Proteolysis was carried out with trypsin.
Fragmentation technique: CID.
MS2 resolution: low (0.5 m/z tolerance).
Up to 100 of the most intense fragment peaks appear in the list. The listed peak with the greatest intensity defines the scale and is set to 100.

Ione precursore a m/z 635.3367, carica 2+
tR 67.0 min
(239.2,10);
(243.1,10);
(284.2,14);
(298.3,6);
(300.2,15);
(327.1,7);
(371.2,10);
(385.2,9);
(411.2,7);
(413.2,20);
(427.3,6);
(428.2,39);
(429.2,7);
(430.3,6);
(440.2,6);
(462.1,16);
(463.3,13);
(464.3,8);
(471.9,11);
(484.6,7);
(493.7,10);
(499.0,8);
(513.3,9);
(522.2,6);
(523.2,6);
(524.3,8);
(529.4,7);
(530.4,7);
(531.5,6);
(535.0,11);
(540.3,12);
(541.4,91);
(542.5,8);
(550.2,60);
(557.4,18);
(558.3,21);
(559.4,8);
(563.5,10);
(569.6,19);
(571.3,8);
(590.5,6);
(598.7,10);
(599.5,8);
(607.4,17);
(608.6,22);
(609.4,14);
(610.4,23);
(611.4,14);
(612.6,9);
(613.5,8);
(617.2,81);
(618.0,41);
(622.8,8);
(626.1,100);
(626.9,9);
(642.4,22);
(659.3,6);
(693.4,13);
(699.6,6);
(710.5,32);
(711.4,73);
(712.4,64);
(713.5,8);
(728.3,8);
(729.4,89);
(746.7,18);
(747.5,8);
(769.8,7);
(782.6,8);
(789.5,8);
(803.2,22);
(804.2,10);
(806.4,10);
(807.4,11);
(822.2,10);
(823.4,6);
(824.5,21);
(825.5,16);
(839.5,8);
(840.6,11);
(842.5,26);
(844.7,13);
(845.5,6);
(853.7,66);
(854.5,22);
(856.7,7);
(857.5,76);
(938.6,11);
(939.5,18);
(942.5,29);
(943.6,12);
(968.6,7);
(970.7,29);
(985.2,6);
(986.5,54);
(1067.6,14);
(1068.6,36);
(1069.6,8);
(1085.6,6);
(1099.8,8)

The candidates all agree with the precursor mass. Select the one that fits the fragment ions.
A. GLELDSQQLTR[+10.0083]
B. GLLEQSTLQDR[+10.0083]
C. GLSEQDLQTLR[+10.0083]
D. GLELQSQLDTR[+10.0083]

It's B: GLLEQSTLQDR[+10.0083]. The b and y ion matches total 8 for A, 15 for B, 4 for C and 11 for D.

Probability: 99%
Fragment ions: y2 = 300.2; y3 = 428.2; y5 = 642.4; y6 = 729.4; y7 = 857.5; y8 = 986.5; y9²⁺ = 550.2; b3 = 284.2; b4 = 413.2; b8 = 842.5; b9 = 970.7; b10 = 1085.6; y3-NH3 = 411.2; y7-H2O = 839.5; b6-H2O = 610.4; b7-H2O = 711.4; b8-H2O = 824.5; b10-H2O = 1067.6; b10-NH3 = 1068.6; a4 = 385.2; b5-NH3 or y4-NH3 = 524.3; y4 or b5 = 541.4; precursor-H2O²⁺ = 626.1; b10-NH3+i = 1069.6